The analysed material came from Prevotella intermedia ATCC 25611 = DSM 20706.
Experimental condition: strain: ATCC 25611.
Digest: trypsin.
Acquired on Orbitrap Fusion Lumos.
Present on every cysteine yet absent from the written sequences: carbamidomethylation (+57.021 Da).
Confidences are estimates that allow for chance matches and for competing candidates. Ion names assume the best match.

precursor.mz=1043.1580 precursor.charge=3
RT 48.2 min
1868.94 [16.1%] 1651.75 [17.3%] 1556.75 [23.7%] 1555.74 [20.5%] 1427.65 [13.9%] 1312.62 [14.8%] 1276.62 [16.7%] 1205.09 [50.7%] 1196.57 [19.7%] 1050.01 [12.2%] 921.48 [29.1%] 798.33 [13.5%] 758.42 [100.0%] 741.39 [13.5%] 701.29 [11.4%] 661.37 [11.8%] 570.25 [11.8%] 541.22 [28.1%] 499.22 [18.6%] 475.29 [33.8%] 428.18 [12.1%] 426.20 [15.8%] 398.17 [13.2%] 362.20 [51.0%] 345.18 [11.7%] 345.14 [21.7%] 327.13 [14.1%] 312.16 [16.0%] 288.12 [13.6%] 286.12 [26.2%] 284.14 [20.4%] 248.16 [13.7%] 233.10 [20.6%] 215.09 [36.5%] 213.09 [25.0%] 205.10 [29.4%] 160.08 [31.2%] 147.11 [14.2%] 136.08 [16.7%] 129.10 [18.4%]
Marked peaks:
* 147.11 = y1
* 248.16 = y2
* 362.20 = y3
* 475.29 = y4
* 661.37 = y5
* 758.42 = y6
* 921.48 = y7
* 1312.62 = y10
* 1427.65 = y11
* 1555.74 = y12
* 1868.94 = y15
* 1205.09 = y20^2+
* 233.10 = b2
* 129.10 = y1-H2O
* 345.18 = y3-NH3
* 741.39 = y6-NH3
* 1196.57 = y20-NH3^2+
* 215.09 = b2-H2O
* 286.12 = b3-H2O
* 701.29 = b8-H2O
* 205.10 = a2
* 213.09 = int PD
* 284.14 = int PW
* 288.12 = int SEA
* 312.16 = int PDV
* 345.14 = int AGSE
* 426.20 = int PDVN
* 541.22 = int PDVNN[+0.9840]
* 136.08 = Imm-Y
* 1556.75 = y12 isotope
Shortlist:
1. MTAGSEAAPDVNN[+0.9840]SLIKDDFEYPWINTK [possible]
2. MTAGSEAAPDVN[+0.9840]NSLIKDDFEYPWINTK [unlikely]
Too few site-determining ions to place the modification firmly.